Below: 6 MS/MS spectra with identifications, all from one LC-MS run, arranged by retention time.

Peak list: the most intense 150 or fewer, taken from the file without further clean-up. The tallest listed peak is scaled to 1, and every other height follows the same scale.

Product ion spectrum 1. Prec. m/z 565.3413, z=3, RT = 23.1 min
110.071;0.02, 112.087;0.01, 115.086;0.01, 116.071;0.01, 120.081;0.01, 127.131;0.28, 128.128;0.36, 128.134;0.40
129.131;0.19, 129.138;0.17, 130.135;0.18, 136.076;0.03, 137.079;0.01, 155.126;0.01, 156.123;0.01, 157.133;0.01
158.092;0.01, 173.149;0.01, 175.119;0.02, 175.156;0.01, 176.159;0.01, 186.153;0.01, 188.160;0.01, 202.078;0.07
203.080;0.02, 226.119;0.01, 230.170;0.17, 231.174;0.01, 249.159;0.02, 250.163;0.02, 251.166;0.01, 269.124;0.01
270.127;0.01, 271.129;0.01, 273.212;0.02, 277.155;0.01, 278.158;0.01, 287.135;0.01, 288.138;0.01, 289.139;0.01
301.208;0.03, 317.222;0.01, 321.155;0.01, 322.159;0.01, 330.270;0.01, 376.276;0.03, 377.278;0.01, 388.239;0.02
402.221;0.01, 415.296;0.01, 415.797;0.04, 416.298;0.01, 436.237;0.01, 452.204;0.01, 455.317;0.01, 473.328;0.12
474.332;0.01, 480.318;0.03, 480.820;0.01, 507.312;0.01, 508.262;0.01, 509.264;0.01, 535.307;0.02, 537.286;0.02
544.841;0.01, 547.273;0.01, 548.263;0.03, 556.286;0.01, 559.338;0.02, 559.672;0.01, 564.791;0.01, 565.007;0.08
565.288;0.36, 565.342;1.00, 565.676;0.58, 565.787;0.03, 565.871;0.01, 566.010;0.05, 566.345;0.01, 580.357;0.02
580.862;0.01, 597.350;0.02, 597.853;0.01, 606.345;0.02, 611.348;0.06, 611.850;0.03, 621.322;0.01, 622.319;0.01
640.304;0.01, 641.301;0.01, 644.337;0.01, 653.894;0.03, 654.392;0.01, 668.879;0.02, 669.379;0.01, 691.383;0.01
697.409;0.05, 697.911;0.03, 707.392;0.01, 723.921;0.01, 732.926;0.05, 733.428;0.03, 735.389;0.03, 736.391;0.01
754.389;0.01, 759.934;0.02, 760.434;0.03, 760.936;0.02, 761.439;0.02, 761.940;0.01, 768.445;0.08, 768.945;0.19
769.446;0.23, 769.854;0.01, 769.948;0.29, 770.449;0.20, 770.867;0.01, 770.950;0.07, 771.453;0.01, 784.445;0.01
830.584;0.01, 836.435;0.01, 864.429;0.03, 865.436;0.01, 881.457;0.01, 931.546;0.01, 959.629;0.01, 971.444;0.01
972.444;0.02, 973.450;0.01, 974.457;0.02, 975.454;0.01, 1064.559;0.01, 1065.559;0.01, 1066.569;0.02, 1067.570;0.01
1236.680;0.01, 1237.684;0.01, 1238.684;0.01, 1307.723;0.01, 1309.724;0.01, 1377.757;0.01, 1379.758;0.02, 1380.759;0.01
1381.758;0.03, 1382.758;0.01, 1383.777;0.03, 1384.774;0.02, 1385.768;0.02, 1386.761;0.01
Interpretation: (tmt)-ASFAEEK(tmt)PK(tmt) - 99%
Peak labels:
376.276	y1 +K(tmt)
473.328	y2 +P
830.584	y3 +K(tmt)
415.797	y3++
959.629	y4 +E
480.318	y4++
544.841	y5++ +E
580.357	y6++ +A
653.894	y7++ +F
697.409	y8++ +S
301.208	b1 +(tmt)-A
388.239	b2 +S
535.307	b3 +F
606.345	b4 +A
735.389	b5 +E
864.429	b6 +E
611.348	b7++ +K(tmt)
455.317	y2-H2O
273.212	a1
507.312	a3
707.392	a5
836.435	a6
559.338	precursor-H2O+++
565.342	precursor+++
120.081	imm(F)
230.170	whole tag
127.131	reporter
128.128	reporter
128.134	reporter
129.131	reporter
129.138	reporter
130.135	reporter
231.174	whole tag M+1
377.278	y1 M+1
416.298	y3++ M+1
474.332	y2 M+1
480.820	y4++ M+1
559.672	precursor-H2O+++ M+1
565.676	precursor+++ M+1
566.010	precursor+++ M+2
566.345	precursor+++ M+3
580.862	y6++ M+1
611.850	b7++ M+1
654.392	y7++ M+1
697.911	y8++ M+1
736.391	b5 M+1
865.436	b6 M+1

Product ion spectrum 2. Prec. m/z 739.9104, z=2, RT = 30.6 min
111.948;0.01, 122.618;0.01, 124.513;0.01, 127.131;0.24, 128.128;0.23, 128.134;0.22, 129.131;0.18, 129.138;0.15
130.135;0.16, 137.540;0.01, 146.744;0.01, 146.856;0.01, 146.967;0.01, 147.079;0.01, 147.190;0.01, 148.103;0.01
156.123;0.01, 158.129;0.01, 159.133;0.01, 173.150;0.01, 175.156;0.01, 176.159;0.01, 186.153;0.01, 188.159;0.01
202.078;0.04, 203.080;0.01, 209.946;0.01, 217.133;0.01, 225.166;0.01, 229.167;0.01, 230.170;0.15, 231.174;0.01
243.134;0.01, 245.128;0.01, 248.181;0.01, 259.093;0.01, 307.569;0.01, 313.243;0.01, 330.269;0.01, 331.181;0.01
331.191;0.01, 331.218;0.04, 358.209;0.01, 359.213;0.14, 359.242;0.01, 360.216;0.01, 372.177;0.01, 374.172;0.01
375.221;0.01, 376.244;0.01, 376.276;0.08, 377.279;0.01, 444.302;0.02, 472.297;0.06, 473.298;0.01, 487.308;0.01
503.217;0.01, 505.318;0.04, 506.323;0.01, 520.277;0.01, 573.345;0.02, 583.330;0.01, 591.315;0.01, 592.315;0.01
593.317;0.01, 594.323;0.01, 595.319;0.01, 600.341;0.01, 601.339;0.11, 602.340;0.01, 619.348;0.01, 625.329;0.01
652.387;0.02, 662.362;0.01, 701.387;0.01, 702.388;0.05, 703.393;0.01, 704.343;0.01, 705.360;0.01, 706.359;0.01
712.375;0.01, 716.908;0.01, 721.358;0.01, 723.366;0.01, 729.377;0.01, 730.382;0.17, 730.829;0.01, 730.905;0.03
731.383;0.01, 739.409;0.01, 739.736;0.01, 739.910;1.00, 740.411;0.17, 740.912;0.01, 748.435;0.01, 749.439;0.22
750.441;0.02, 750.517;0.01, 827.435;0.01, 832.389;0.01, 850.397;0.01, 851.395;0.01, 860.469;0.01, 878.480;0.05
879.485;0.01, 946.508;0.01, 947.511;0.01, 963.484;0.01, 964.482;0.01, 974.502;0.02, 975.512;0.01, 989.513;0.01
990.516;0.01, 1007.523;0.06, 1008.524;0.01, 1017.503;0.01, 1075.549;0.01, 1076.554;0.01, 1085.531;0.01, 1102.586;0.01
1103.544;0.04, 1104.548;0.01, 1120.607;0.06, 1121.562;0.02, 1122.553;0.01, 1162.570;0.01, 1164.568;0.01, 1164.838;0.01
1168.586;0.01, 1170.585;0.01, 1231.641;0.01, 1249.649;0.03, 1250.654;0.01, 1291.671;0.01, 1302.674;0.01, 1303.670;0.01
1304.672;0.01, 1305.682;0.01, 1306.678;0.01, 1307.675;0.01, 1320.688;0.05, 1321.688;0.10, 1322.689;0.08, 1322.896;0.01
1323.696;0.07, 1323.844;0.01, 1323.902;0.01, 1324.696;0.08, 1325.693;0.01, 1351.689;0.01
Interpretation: (tmt)-EIEEPFEK(tmt) - 99%
Peak labels:
376.276	y1 +K(tmt)
505.318	y2 +E
652.387	y3 +F
749.439	y4 +P
375.221	y4++
878.480	y5 +E
1007.523	y6 +E
1120.607	y7 +I
359.213	b1 +(tmt)-E
472.297	b2 +I
601.339	b3 +E
730.382	b4 +E
827.435	b5 +P
974.502	b6 +F
1103.544	b7 +E
487.308	y2-H2O
860.469	y5-H2O
989.513	y6-H2O
583.330	b3-H2O
712.375	b4-H2O
1085.531	b7-H2O
331.218	a1
444.302	a2
573.345	a3
702.388	a4
946.508	a6
1075.549	a7
730.905	precursor-H2O++
739.910	precursor++
217.133	internal PF-CO
243.134	internal IE
245.128	internal PF
259.093	internal EE
372.177	internal IEE
374.172	internal EPF
230.170	whole tag
127.131	reporter
128.128	reporter
128.134	reporter
129.131	reporter
129.138	reporter
130.135	reporter
231.174	whole tag M+1
360.216	b1 M+1
377.279	y1 M+1
473.298	b2 M+1
506.323	y2 M+1
602.340	b3 M+1
703.393	a4 M+1
731.383	b4 M+1
740.411	precursor++ M+1
740.912	precursor++ M+2
750.441	y4 M+1
879.485	y5 M+1
947.511	a6 M+1
975.512	b6 M+1
990.516	y6-H2O M+1
1008.524	y6 M+1
1076.554	a7 M+1
1104.548	b7 M+1

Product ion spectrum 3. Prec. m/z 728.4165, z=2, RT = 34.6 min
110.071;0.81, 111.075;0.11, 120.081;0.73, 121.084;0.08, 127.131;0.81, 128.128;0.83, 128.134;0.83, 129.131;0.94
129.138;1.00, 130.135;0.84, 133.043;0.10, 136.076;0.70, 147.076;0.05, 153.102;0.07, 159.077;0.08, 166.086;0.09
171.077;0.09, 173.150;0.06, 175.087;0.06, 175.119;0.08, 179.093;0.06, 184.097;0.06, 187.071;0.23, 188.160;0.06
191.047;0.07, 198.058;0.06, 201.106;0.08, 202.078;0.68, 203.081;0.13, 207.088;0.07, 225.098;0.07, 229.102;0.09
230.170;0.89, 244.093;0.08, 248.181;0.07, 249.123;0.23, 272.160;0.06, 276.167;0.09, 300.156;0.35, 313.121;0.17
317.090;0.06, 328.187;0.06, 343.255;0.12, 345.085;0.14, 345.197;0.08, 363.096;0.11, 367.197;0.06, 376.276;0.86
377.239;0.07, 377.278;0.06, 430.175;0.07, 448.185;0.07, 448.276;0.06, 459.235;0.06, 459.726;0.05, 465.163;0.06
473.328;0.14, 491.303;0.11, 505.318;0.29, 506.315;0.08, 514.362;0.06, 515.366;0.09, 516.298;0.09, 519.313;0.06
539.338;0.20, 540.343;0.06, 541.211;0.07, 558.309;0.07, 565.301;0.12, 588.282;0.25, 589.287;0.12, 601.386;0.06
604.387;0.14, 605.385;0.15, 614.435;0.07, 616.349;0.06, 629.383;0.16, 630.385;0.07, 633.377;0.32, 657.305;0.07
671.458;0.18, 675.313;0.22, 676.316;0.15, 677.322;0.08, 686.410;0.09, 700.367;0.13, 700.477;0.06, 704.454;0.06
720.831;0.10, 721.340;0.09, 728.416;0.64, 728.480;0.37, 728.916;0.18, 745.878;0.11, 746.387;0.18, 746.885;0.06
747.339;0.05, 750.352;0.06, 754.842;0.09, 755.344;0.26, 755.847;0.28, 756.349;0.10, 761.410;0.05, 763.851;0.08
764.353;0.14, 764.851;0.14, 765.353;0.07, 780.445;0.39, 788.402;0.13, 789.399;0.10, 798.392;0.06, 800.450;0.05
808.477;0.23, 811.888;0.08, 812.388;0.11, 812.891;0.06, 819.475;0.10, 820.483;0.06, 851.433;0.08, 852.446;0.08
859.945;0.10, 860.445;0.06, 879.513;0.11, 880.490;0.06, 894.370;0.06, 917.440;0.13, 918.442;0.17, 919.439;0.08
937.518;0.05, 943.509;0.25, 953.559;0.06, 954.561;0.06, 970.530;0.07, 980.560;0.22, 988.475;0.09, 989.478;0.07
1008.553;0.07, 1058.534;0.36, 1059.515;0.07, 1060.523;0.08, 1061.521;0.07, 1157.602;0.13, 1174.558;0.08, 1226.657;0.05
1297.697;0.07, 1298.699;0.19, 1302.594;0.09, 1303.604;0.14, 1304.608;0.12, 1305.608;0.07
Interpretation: (tmt)-FAAGFEVEK(tmt) - 90%
Peak labels:
376.276	y1 +K(tmt)
505.318	y2 +E
604.387	y3 +V
880.490	y5 +FE
937.518	y6 +G
1008.553	y7 +A
377.239	b1 +(tmt)-F
448.276	b2 +A
519.313	b3 +A
728.416	precursor++
120.081	imm(F)
230.170	whole tag
127.131	reporter
128.128	reporter
128.134	reporter
129.131	reporter
129.138	reporter
130.135	reporter
121.084	imm(F) M+1
377.278	y1 M+1
728.916	precursor++ M+1

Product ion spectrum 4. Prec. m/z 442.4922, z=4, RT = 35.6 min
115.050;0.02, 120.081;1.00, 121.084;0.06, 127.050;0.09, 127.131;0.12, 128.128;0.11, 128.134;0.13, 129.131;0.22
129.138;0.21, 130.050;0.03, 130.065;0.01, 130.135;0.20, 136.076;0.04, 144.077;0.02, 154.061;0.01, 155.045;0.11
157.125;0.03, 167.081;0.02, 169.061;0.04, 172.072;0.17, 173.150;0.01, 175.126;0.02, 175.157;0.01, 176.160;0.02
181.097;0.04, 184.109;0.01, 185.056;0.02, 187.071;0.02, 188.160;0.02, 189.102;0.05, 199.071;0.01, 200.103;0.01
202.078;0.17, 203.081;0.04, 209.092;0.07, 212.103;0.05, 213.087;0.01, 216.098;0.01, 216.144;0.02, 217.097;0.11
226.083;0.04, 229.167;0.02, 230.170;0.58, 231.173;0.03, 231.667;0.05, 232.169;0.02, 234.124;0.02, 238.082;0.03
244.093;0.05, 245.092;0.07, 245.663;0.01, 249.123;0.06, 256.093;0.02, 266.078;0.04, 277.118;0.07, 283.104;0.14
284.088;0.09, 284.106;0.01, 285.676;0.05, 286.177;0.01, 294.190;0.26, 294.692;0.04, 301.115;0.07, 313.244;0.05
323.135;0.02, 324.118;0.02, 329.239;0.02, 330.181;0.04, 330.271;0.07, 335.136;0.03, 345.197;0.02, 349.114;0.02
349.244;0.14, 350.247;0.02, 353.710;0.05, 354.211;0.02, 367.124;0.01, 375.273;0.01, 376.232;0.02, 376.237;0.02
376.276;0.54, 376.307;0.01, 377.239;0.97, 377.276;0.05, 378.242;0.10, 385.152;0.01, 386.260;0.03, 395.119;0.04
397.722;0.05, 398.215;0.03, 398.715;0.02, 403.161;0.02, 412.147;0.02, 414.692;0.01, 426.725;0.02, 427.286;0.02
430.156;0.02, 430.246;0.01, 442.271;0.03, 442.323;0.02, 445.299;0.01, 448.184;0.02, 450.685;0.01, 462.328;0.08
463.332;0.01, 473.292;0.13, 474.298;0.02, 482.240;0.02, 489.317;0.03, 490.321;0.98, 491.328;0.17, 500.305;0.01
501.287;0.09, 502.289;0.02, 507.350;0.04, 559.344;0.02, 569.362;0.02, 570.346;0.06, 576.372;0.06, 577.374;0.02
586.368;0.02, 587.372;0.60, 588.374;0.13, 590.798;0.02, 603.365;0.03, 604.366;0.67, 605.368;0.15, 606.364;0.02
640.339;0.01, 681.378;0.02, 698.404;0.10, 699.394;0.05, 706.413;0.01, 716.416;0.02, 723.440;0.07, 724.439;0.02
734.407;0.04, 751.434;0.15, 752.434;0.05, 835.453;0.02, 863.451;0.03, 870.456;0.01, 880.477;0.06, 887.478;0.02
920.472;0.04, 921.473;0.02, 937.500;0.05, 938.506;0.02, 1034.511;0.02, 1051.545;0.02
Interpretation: (tmt)-FLNFEGNEPNK(tmt) - 99%
Peak labels:
376.276	y1 +K(tmt)
245.663	y2++ +N
587.372	y3 +P
294.190	y3++
716.416	y4 +E
887.478	y6 +GN
377.239	b1 +(tmt)-F
490.321	b2 +L
604.366	b3 +N
751.434	b4 +F
880.477	b5 +E
937.500	b6 +G
1051.545	b7 +N
473.292	y2-NH3
569.362	y3-H2O
570.346	y3-NH3
285.676	y3-NH3++
698.404	y4-H2O
699.394	y4-NH3
870.456	y6-NH3
734.407	b4-NH3
863.451	b5-NH3
920.472	b6-NH3
1034.511	b7-NH3
349.244	a1
462.328	a2
576.372	a3
723.440	a4
144.077	internal GN-CO
169.061	internal EG-H2O
172.072	internal GN
184.109	internal PN-CO
187.071	internal EG
212.103	internal PN
216.098	internal NE-CO
226.083	internal NE-H2O
244.093	internal NE
249.123	internal FE-CO
277.118	internal FE
283.104	internal EGN-H2O
301.115	internal EGN
430.156	internal EGNE
448.184	internal NFEG
120.081	imm(F)
230.170	whole tag
127.131	reporter
128.128	reporter
128.134	reporter
129.131	reporter
129.138	reporter
130.135	reporter
121.084	imm(F) M+1
231.173	whole tag M+1
284.106	internal EGN-H2O M+1
286.177	y3-NH3++ M+1
294.692	y3++ M+1
350.247	a1 M+1
377.276	y1 M+1
378.242	b1 M+1
463.332	a2 M+1
474.298	y2-NH3 M+1
491.328	b2 M+1
577.374	a3 M+1
588.374	y3 M+1
605.368	b3 M+1
724.439	a4 M+1
752.434	b4 M+1
921.473	b6-NH3 M+1
938.506	b6 M+1

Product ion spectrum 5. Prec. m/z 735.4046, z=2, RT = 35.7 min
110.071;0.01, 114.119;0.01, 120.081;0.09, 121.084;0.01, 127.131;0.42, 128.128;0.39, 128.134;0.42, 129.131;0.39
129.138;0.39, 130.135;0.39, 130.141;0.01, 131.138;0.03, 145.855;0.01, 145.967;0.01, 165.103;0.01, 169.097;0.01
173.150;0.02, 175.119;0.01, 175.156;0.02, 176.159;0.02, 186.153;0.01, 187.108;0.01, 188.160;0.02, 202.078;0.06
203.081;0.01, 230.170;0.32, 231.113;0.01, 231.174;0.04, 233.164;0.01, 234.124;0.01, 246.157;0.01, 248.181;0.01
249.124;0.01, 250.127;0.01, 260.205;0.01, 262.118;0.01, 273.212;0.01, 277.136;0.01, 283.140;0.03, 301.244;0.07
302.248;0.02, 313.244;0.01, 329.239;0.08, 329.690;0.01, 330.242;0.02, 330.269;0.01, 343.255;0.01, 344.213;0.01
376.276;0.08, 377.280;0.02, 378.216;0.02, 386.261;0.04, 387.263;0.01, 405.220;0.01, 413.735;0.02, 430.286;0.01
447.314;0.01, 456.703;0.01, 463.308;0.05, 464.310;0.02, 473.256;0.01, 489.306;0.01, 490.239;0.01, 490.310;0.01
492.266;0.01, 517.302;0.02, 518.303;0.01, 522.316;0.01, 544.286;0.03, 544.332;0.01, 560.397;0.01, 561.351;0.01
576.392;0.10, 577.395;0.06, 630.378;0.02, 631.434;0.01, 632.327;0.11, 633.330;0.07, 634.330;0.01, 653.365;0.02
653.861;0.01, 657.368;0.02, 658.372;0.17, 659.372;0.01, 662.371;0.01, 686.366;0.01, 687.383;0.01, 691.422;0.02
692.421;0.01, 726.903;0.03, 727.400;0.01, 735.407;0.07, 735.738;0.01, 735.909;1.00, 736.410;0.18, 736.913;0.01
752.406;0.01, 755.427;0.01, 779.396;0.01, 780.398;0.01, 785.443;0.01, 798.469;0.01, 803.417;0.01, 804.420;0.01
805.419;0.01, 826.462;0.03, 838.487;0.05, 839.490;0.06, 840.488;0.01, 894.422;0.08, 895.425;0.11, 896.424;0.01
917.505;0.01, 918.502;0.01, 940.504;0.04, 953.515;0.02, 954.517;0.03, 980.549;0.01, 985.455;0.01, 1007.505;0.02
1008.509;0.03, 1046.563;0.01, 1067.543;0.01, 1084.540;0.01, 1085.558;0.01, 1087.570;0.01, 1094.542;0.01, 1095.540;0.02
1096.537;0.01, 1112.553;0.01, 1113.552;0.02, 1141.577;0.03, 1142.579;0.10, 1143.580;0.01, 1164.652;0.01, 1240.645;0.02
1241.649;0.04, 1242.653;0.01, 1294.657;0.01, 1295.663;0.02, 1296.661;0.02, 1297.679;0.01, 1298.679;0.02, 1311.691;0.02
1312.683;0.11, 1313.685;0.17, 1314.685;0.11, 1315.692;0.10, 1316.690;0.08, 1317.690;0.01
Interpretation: (tmt)-VGMDFDLSK(tmt) - 99%
Peak labels:
376.276	y1 +K(tmt)
463.308	y2 +S
576.392	y3 +L
691.422	y4 +D
838.487	y5 +F
953.515	y6 +D
1141.577	y8 +GM
329.239	b1 +(tmt)-V
386.261	b2 +G
517.302	b3 +M
632.327	b4 +D
779.396	b5 +F
894.422	b6 +D
1007.505	b7 +L
1094.542	b8 +S
301.244	a1
489.306	a3
735.407	precursor++
120.081	imm(F)
230.170	whole tag
127.131	reporter
128.128	reporter
128.134	reporter
129.131	reporter
129.138	reporter
130.135	reporter
130.141	reporter
131.138	reporter
121.084	imm(F) M+1
231.174	whole tag M+1
302.248	a1 M+1
330.242	b1 M+1
377.280	y1 M+1
387.263	b2 M+1
464.310	y2 M+1
490.310	a3 M+1
518.303	b3 M+1
577.395	y3 M+1
633.330	b4 M+1
634.330	b4 M+2
692.421	y4 M+1
780.398	b5 M+1

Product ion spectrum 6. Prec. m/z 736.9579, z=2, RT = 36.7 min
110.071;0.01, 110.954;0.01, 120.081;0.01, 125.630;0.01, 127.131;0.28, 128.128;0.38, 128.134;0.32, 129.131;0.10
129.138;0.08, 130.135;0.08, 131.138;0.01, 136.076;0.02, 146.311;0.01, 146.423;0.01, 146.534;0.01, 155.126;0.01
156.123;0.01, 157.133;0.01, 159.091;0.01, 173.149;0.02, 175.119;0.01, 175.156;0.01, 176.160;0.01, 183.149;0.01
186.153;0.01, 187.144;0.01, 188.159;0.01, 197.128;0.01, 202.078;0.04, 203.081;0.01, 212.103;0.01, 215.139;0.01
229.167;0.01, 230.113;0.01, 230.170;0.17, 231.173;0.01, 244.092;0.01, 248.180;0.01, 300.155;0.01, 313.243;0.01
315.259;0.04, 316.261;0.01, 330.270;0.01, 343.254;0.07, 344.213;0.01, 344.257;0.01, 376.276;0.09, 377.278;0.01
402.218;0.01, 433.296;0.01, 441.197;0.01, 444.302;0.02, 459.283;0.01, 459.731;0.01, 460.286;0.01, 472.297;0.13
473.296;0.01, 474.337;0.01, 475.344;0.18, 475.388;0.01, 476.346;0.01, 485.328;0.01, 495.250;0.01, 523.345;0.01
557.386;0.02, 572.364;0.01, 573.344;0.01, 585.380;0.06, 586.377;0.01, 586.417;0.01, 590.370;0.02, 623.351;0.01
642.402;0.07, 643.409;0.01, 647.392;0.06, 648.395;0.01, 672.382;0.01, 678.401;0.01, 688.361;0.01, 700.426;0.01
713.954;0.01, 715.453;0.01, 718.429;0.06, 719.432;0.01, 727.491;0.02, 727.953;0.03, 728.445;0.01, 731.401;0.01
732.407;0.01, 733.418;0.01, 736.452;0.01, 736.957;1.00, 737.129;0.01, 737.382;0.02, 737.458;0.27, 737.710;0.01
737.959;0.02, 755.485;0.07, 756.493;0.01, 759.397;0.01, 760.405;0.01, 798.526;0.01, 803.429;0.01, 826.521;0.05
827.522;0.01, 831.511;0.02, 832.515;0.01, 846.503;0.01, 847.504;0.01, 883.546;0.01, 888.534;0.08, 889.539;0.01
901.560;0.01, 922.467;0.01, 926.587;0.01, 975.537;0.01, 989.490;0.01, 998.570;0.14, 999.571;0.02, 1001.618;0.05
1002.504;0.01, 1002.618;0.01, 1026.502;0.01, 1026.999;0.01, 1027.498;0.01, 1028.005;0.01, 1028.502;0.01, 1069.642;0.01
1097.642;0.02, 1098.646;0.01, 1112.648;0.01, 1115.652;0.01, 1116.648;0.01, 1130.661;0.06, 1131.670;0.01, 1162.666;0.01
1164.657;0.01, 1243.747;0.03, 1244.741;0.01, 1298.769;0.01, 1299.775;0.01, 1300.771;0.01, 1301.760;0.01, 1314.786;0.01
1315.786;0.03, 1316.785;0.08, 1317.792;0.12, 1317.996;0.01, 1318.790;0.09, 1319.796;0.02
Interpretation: (tmt)-LELGLAGDVK(tmt) - 99%
Peak labels:
376.276	y1 +K(tmt)
475.344	y2 +V
590.370	y3 +D
647.392	y4 +G
718.429	y5 +A
831.511	y6 +L
888.534	y7 +G
1001.618	y8 +L
1130.661	y9 +E
343.254	b1 +(tmt)-L
472.297	b2 +E
585.380	b3 +L
642.402	b4 +G
755.485	b5 +L
826.521	b6 +A
883.546	b7 +G
998.570	b8 +D
1097.642	b9 +V
572.364	y3-H2O
573.344	y3-NH3
1112.648	y9-H2O
315.259	a1
444.302	a2
557.386	a3
727.491	a5
798.526	a6
1069.642	a9
727.953	precursor-H2O++
728.445	precursor-NH3++
736.957	precursor++
244.092	internal AGD
300.155	internal ELG
230.170	whole tag
127.131	reporter
128.128	reporter
128.134	reporter
129.131	reporter
129.138	reporter
130.135	reporter
131.138	reporter
231.173	whole tag M+1
316.261	a1 M+1
344.257	b1 M+1
377.278	y1 M+1
473.296	b2 M+1
476.346	y2 M+1
643.409	b4 M+1
648.395	y4 M+1
719.432	y5 M+1
737.458	precursor++ M+1
737.959	precursor++ M+2
756.493	b5 M+1
827.522	b6 M+1
832.515	y6 M+1
889.539	y7 M+1
999.571	b8 M+1
1002.618	y8 M+1
1098.646	b9 M+1
1131.670	y9 M+1

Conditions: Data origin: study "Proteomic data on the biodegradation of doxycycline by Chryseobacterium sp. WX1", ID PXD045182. The biological material was derived from Chryseobacterium sp. P567. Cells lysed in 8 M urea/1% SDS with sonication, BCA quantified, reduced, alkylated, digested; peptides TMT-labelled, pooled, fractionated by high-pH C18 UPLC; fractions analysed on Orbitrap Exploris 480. Sample conditions: strain: WX1; material: cells; time: 24 h; medium: doxycycline degradation medium. Digestion of the proteins employed trypsin. Recorded with HCD fragmentation (instrument: Orbitrap Exploris 480).